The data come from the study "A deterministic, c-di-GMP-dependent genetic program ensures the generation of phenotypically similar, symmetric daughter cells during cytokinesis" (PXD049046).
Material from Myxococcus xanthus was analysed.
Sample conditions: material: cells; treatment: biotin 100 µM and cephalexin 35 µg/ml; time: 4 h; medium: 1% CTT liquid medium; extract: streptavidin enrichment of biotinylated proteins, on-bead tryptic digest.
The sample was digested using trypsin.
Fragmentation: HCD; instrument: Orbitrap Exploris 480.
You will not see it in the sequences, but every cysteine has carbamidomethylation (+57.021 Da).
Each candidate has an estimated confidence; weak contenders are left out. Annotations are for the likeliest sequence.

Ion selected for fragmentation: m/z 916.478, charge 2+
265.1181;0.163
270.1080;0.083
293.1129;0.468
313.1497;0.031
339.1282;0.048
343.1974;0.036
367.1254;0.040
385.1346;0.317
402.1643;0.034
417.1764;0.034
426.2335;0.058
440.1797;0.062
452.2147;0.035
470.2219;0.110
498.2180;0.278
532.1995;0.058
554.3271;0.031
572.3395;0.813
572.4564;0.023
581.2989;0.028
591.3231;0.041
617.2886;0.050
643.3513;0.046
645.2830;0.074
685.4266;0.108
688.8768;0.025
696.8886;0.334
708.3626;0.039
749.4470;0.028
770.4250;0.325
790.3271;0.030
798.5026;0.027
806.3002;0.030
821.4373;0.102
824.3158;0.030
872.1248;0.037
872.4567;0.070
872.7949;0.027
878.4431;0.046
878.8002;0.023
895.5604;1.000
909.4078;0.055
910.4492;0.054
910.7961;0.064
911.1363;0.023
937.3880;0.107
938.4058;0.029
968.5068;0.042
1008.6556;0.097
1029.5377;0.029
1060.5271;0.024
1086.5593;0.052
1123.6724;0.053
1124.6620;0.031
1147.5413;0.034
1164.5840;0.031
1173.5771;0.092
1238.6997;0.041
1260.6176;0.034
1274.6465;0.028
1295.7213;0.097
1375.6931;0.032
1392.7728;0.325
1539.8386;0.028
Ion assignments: 572.3395 y6+ | 685.4266 y7+ +I | 798.5026 y8+ +I | 895.5604 y9+ +P | 1008.6556 y10+ +I | 1123.6724 y11+ +D | 1238.6997 y12+ +D | 1295.7213 y13+ +G | 1392.7728 y14+ +P | 696.8886 y14++ | 1539.8386 y15+ +F | 770.4250 y15++ | 293.1129 b2+ +YE | 440.1797 b3+ +F | 824.3158 b7+ | 937.3880 b8+ +I | 1147.5413 b10+ +PI | 1260.6176 b11+ +I | 554.3271 y6-H2O+ | 806.3002 b7-H2O+ | 265.1181 a2+ | 270.1080 internal PGD | 313.1497 internal PGSA | 385.1346 internal PGDD | 417.1764 internal FPGD | 426.2335 internal PGSAL | 498.2180 internal PGDDI
Possible peptides:
  YEFPGDDIPIIPGSALK - 99%
Calculated mass: 1830.9404 Da; Matched intensity: 75%; Neutral mass: 1830.941 Da